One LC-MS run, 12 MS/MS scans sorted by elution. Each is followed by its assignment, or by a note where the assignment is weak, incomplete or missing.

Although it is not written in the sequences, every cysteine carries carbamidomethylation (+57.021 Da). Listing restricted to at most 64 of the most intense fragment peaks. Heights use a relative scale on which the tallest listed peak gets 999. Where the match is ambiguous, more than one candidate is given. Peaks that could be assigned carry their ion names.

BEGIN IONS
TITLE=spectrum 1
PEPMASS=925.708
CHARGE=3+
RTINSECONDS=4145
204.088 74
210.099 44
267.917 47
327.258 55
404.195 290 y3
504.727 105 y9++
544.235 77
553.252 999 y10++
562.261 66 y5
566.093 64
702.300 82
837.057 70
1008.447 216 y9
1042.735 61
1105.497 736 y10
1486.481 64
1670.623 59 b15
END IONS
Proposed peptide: KAVCCQDGSSNTN[Deamidated]SCPPGYEASPCK [speculative]; else KAVCCQDGSSN[Deamidated]TNSCPPGYEASPCK [speculative]; else KAVCCQ[Deamidated]DGSSNTNSCPPGYEASPCK [speculative]

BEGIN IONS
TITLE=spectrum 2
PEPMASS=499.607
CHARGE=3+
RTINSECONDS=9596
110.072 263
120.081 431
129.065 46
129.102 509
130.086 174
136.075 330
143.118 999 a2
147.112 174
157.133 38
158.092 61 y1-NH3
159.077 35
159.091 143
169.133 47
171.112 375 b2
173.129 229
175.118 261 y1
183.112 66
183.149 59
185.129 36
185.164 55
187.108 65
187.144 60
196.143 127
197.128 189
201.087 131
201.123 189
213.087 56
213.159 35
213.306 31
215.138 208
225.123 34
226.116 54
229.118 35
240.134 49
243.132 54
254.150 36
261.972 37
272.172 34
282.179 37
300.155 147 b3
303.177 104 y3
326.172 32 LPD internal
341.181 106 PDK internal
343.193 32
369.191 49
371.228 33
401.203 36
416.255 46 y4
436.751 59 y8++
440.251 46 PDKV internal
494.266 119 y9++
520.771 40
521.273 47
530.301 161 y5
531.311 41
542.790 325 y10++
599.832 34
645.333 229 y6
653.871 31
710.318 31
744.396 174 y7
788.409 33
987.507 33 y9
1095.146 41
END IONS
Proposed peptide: GIELPDKVN[Deamidated]NIGAR [good]
Mods: deamidation on N9
Matched intensity: 42%

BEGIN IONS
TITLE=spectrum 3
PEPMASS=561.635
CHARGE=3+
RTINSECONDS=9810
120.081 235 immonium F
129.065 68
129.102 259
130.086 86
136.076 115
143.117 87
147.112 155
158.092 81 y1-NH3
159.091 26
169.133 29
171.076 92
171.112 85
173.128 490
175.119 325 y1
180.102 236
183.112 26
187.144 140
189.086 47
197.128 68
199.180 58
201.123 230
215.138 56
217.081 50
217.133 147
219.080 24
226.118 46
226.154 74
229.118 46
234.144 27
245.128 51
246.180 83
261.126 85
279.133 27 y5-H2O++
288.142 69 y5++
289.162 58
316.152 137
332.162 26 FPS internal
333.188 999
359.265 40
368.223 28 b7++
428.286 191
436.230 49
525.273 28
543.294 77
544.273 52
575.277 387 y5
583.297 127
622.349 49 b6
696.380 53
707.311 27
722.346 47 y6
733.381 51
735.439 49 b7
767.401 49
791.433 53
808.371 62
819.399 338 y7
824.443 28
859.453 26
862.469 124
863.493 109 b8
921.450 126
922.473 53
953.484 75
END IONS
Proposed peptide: LPKPADLQPFPSSER isolated at M+1 [good]
Mods: none
Matched intensity: 24%

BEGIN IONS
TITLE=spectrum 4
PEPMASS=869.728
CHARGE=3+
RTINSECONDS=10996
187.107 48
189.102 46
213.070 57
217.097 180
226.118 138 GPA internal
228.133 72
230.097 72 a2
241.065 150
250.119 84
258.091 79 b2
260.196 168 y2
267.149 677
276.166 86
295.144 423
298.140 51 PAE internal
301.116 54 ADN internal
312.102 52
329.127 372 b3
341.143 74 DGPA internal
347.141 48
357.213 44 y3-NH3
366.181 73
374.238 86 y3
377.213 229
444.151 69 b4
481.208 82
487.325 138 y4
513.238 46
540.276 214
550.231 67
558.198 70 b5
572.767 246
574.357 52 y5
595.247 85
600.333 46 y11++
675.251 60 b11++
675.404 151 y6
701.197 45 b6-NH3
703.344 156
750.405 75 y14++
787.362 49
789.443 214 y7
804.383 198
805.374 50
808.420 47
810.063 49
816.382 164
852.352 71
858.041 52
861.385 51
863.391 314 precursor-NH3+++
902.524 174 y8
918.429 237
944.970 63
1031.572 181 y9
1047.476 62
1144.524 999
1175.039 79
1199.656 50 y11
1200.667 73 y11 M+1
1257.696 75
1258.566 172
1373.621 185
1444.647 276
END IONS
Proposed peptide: CPADNCCIDKDGPAELNTSLNLK isolated at M+2 [firm]
Mods: only the fixed ones
Matched intensity: 32%

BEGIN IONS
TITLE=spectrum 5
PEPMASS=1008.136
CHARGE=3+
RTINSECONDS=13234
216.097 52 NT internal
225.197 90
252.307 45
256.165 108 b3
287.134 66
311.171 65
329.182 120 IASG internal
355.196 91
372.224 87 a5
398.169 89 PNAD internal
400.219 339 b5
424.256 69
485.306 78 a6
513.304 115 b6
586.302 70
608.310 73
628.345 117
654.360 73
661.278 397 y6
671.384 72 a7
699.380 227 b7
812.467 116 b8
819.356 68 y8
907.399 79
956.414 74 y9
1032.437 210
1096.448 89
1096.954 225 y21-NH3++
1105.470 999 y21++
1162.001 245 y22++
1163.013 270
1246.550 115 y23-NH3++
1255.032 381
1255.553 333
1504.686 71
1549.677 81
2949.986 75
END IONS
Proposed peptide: AIASGLWIPNADEGRDDIGNHGTPNTSDQ isolated at M+1 [good]
Mods: none
Matched intensity: 60%

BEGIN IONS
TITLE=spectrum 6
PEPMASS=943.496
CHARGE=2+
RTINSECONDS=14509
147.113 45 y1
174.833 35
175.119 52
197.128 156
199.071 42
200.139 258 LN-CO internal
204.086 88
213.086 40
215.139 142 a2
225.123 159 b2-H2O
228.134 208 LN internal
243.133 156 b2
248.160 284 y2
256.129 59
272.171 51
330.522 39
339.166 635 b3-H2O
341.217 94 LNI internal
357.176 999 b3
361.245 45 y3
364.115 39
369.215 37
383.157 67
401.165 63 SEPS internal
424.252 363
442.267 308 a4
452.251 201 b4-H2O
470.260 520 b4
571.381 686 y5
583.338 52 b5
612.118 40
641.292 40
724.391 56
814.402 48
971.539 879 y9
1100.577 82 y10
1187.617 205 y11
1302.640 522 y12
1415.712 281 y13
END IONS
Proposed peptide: ELNIIDSEPSSEPLITK isolated at M+1 [firm]
Mods: none
Matched intensity: 84%

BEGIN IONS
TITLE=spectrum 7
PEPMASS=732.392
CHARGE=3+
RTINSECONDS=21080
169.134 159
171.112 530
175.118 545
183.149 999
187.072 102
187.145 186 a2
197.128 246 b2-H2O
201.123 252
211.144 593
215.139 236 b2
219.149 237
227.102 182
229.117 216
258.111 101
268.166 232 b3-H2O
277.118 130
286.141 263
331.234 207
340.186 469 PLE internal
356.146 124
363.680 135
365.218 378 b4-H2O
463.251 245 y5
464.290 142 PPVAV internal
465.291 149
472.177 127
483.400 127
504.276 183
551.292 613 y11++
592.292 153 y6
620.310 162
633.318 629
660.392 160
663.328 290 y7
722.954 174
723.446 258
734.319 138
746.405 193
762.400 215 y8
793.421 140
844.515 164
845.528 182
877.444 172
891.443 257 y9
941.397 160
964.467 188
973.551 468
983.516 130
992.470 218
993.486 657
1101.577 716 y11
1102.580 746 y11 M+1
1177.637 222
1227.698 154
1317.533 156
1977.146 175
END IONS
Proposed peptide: LTAPDMPPVAVPLEVAEGATSK isolated at M+2 [good]
Mods: none
Matched intensity: 33%

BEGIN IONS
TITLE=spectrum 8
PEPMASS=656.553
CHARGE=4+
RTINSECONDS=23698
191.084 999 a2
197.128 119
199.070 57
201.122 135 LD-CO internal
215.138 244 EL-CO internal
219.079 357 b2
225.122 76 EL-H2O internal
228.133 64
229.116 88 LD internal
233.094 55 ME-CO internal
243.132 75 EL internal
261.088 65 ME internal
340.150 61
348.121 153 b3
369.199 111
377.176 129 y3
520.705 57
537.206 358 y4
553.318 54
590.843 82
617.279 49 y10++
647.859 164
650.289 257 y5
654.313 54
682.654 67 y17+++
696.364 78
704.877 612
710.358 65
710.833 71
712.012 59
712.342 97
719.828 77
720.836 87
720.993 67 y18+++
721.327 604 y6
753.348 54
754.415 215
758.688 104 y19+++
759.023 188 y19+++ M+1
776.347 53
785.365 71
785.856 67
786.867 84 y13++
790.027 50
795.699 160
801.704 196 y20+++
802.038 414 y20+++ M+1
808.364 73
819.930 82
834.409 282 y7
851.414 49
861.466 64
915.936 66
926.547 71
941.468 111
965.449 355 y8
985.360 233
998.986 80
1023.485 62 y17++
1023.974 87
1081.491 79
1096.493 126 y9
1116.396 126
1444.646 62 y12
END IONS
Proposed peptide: SMELDSEEKKPNHMMIALCSDR isolated at M+2 [firm]
Mods: only the fixed ones
Matched intensity: 60%

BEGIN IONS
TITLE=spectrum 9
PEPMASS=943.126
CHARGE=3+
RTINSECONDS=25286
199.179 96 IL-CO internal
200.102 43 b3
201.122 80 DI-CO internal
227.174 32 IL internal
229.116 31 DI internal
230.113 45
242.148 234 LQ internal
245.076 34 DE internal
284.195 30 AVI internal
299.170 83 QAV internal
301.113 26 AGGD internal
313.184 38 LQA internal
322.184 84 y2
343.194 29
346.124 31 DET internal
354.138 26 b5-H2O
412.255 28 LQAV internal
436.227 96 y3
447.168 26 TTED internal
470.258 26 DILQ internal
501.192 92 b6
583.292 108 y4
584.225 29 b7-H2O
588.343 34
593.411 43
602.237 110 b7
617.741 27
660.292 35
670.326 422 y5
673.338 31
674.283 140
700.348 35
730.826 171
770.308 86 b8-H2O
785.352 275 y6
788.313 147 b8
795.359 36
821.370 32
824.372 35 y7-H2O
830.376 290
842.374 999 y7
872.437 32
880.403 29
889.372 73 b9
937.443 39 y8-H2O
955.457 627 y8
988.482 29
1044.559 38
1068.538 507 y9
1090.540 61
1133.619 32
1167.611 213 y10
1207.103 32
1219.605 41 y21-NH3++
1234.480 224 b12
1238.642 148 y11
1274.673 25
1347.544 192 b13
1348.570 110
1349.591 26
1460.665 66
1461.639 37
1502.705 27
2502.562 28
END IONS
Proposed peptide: AAGGDETWTTEDILQAVIIGDSFNFR isolated at M+1 [firm]
Mods: none
Matched intensity: 78%

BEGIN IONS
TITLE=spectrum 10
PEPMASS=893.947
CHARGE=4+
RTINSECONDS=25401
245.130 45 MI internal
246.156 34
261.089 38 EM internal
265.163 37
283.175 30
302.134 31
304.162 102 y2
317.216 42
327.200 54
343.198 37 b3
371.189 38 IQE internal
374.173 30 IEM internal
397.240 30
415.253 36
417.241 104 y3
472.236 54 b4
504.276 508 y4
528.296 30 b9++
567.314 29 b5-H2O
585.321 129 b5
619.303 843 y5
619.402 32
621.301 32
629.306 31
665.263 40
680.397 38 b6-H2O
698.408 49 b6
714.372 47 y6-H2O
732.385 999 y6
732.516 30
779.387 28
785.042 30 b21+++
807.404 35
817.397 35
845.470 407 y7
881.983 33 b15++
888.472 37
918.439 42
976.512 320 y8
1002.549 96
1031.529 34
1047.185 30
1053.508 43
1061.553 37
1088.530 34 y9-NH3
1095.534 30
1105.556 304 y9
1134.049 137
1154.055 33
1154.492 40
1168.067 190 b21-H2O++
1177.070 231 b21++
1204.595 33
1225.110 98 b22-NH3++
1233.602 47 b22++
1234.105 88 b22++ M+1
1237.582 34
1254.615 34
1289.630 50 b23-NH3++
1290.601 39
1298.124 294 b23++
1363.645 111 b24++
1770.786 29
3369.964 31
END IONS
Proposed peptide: TIQELIKNDILCAIHTN[Deamidated]GDDSIEMILDSIER isolated at M+2 [good]
Mods: deamidation on N17
Matched intensity: 80%

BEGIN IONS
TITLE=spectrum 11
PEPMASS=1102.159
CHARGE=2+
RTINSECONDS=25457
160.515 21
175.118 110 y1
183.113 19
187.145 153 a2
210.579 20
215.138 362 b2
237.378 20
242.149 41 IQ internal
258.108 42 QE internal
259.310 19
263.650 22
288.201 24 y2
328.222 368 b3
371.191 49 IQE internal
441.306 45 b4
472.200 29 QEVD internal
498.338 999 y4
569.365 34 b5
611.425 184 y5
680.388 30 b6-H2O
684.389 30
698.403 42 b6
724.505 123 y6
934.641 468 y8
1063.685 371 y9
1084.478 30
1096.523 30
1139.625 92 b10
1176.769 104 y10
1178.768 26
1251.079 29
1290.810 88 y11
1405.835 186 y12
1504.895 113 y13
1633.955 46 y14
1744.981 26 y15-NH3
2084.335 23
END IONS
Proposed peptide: TLIIQEVDNIEPILIPLLR isolated at M+1 [firm]
Mods: none
Matched intensity: 93%

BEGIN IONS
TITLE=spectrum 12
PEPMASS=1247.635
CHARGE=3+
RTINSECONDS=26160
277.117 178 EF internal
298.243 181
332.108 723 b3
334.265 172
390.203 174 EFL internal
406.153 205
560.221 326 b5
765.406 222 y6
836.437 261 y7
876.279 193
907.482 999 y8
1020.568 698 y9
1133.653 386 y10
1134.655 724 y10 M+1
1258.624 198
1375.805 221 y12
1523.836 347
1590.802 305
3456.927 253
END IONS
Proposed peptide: TDDIDPWDQEFLKVDQGTLFEIILAANYLDIK isolated at M+2 [good]
Mods: none
Matched intensity: 73%

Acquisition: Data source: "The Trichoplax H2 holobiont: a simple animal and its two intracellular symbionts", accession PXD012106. Sampled organism(s): Trichoplax sp. H2. Sample details: material: whole animals. Peptides were generated by digestion with trypsin. How were the spectra acquired? On Q Exactive, using HCD.